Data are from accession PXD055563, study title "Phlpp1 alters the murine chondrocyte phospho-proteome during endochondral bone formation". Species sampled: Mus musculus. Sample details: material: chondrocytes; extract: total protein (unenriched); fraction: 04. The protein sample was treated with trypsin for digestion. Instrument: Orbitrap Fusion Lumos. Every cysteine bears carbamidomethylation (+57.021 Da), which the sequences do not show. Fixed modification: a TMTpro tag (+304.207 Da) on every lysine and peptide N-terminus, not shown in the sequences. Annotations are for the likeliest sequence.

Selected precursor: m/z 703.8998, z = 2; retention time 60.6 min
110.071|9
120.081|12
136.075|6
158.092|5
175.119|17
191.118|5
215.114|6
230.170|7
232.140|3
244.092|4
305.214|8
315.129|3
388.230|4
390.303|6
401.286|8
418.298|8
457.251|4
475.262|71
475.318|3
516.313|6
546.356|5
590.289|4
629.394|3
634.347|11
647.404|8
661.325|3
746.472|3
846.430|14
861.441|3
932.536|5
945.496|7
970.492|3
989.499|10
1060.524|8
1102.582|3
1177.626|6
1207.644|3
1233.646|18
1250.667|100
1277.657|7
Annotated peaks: y1 +R at 175.119 | y2 +G at 232.140 | y4 +GV at 388.230 | y5 +S at 475.262 | y6 +D at 590.289 | y7 +A at 661.325 | y9 +TV at 861.441 | y11 +GA at 989.499 | b1 +L at 418.298 | b2 +G at 475.318 | b3 +A at 546.356 | b4 +T at 647.404 | b5 +V at 746.472 | b7 +AD at 932.536 | y1-NH3 at 158.092 | y2-NH3 at 215.114 | y5-H2O at 457.251 | b4-H2O at 629.394 | a1 at 390.303 | tag ion at 305.214
Match: LGATVADSGVGR - 0.99
Modifications: only the fixed ones | Molecular formula: C53[13C]7H104N16[15N]2O20 | Share of listed intensity explained: 43% | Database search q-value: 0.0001 | Protein: Serine/threonine-protein kinase WNK1 (Wnk1, P83741) | Taxon: Mus musculus | Observed mass: 1405.785 Da